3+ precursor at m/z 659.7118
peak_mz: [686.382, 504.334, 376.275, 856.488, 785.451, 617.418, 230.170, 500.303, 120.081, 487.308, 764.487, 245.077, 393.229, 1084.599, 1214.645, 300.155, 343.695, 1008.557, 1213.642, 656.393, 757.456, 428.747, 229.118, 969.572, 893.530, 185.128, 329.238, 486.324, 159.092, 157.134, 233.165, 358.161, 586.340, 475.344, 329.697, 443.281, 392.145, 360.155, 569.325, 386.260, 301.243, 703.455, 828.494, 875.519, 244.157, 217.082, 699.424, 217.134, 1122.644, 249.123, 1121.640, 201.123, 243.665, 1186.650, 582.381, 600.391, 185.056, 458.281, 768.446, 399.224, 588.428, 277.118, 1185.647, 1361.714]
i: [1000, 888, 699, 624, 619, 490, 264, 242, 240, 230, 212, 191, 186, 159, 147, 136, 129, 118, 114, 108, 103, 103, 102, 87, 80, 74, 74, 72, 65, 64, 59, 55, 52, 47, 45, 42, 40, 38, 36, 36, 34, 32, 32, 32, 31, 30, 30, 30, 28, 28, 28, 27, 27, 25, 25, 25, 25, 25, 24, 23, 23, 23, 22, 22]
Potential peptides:
#1 [TMT6plex]-VGGGWVALDEFLQK[TMT6plex] [99%]
Error: -0.1 ppm
Share of listed intensity explained: 88%
Measured neutral mass: 1976.114 Da
Marked peaks: 686.382 -> b5, 504.334 -> y2, 376.275 -> y1, 856.488 -> b7, 785.451 -> b6, 617.418 -> y3, 230.170 -> cleaved tag, 500.303 -> b4, 120.081 -> imm F, 487.308 -> y2-NH3, 764.487 -> y4, 245.077 -> internal DE, 1084.599 -> b9, 1214.645 -> b10 iso1, 300.155 -> internal ALD, 1008.557 -> y6, 1213.642 -> b10, 757.456 -> a6, 229.118 -> internal LD, 969.572 -> b8, 893.530 -> y5, 185.128 -> internal AL, 329.238 -> b1, 486.324 -> y2-H2O, 159.092 -> imm W, 157.134 -> internal AL-CO, 358.161 -> internal LDE, 443.281 -> b3, 392.145 -> internal DEF, 386.260 -> b2, 301.243 -> a1, 828.494 -> a7, 875.519 -> y5-H2O, 244.157 -> y2-NH3²⁺, 217.082 -> internal DE-CO, 1122.644 -> y7 iso1, 249.123 -> internal EF-CO, 1121.640 -> y7, 201.123 -> internal LD-CO, 1186.650 -> a10 iso1, 600.391 -> y3-NH3, 399.224 -> internal VALD, 277.118 -> internal EF, 1185.647 -> a10
Probably mixed in: [TMT6plex]-VEQISPFPFDLVK[TMT6plex], 3+, precursor 659.72. Ions: 458.281 -> b2, 475.344 -> y2, 586.340 -> b3, 588.428 -> y3, 699.424 -> b4, 703.455 -> y4

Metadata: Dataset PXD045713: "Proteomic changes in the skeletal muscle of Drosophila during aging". The sample was taken from Drosophila melanogaster. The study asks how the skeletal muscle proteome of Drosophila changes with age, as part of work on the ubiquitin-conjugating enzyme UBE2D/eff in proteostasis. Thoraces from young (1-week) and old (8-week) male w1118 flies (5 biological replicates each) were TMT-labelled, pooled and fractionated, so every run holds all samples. The enzyme used for digestion was trypsin. Mass spectrometer Orbitrap Fusion, fragmentation HCD.